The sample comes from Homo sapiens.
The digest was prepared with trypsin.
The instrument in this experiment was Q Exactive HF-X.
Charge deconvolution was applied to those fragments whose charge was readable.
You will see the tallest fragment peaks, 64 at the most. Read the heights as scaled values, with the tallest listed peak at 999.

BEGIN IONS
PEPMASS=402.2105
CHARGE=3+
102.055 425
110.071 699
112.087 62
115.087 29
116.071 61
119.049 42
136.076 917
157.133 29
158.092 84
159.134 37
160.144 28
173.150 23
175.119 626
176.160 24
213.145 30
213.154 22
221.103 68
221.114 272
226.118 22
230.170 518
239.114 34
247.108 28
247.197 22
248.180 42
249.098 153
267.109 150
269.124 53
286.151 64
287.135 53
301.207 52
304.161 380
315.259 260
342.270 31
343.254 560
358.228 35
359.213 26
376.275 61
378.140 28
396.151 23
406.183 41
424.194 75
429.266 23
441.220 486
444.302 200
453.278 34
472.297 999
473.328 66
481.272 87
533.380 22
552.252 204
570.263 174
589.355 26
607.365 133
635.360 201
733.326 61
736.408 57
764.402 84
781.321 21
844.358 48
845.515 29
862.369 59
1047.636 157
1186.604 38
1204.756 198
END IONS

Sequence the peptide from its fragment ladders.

Precursor neutral mass is 1203.610 Da (m/z 402.2105, charge state 3+).

y series from the C-terminal end, starting value H2O + H+ (19.018):
y1 175.119: +156.101 = R
y2 304.161: +129.042 = E
y3 441.220: +137.059 = H
y4 570.263: +129.043 = E
y5 733.326: +163.063 = Y
y6 862.369: +129.043 = E
MH+ minus the last y ion: 342.25 = L/I with the terminal +229.16

b ladder, read from the N-terminal end, beginning with a proton (1.007):
b1 343.254: +342.247 = L/I with the terminal +229.16
b2 472.297: +129.043 = E
b3 635.360: +163.063 = Y
b4 764.402: +129.042 = E
MH+ less water exceeds the last b ion by 422.20, corresponding to a stretch of undetermined residues

Matched peptide: (+229.16)-IEYEHER. Calculated mass: 1203.609 Da. The steps do not tell L from I, so the letters chosen there are not shown by the ladders.

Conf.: 0.99
Fragment assignments: 472.297 b_2 | 136.076 Y immonium | 110.071 H immonium | 175.119 y_1 | 343.254 b_1 | 230.170 whole tag | 441.220 y_3 | 102.055 E immonium | 304.161 y_2 | 221.114 y_3²⁺ | 315.259 a_1 | 552.252 y_4-H2O | 635.360 b_3 | 444.302 a_2 | 570.263 y_4 | 249.098 int EH-H2O | 267.109 int EH | 607.365 a_3 | 158.092 y_1-NH3 | 764.402 b_4 | 424.194 y_3-NH3 | 286.151 y_2-H2O | 112.087 R-NH3 immonium | 733.326 y_5 | 862.369 y_6 | 736.408 a_4 | 287.135 y_2-NH3 | 844.358 y_6-H2O | 239.114 int EH-CO | 378.140 int EHE-H2O | 396.151 int EHE